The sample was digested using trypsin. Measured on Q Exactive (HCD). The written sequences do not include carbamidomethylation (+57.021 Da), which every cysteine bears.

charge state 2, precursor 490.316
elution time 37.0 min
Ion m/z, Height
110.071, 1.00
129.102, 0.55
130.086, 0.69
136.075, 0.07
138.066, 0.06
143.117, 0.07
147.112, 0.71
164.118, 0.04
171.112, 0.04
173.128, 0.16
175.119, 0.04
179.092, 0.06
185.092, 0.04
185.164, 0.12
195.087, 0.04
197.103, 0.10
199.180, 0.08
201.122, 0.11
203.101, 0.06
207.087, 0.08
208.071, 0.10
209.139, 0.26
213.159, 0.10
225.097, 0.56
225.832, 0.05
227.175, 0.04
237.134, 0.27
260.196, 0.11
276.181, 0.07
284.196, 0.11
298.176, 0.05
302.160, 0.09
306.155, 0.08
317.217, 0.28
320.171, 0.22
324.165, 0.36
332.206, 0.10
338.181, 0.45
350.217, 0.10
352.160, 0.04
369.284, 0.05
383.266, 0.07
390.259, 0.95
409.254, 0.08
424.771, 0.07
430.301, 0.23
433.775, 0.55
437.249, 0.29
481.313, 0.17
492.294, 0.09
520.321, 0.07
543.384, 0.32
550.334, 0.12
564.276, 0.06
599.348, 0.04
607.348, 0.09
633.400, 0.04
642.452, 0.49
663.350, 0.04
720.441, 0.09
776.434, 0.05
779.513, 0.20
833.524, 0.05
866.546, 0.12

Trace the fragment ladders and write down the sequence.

The precursor has m/z 490.316 and charge 2+, which gives a neutral mass of 978.617 Da.

y series | from C-terminus | start H2O + H+ (19.018):
y1 147.112: +128.094 = K
y2 260.196: +113.084 = L/I
y3 317.217: +57.021 = G
y4 430.301: +113.084 = L/I
y5 543.384: +113.083 = L/I
y6 642.452: +99.068 = V
y7 779.513: +137.061 = H
y8 866.546: +87.033 = S
Mass difference, last y ion to MH+: 113.08 = L/I

Beginning at a proton (1.007), read the b ions from the N-terminus:
b2 201.122: +200.115 = a mass that would fit L/I + S, or T + V
b3 338.181: +137.059 = H
b4 437.249: +99.068 = V
b5 550.334: +113.085 = L/I
b7 720.441: +170.107 = a mass that would fit A + V, or G + L/I
b8 833.524: +113.083 = L/I
Interval from the last b ion to the full peptide (MH+ less H2O): 128.09 = K

The peptide in the match is ISHVIIGLK, at 978.623 Da by calculation. These steps cannot tell L from I.

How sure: 99%
Matched peaks: 147.11 [y1], 260.20 [y2], 317.22 [y3], 430.30 [y4], 543.38 [y5], 642.45 [y6], 779.51 [y7], 390.26 [y7^2+], 866.55 [y8], 433.78 [y8^2+], 201.12 [b2], 338.18 [b3], 437.25 [b4], 550.33 [b5], 720.44 [b7], 833.52 [b8], 129.10 [y1-H2O], 130.09 [y1-NH3], 424.77 [y8-H2O^2+], 320.17 [b3-H2O], 173.13 [a2], 409.25 [a4], 481.31 [prec-H2O^2+], 143.12 [IG-CO internal], 171.11 [IG internal], 185.16 [VI-CO internal], 197.10 [SH-CO internal], 199.18 [II-CO internal], 207.09 [SH-H2O internal], 209.14 [HV-CO internal], 213.16 [VI internal], 225.10 [SH internal], 227.18 [II internal], 237.13 [HV internal], 284.20 [IIG internal], 306.16 [SHV-H2O internal], 324.17 [SHV internal], 350.22 [HVI internal], 383.27 [VIIG internal], 110.07 [Imm-H]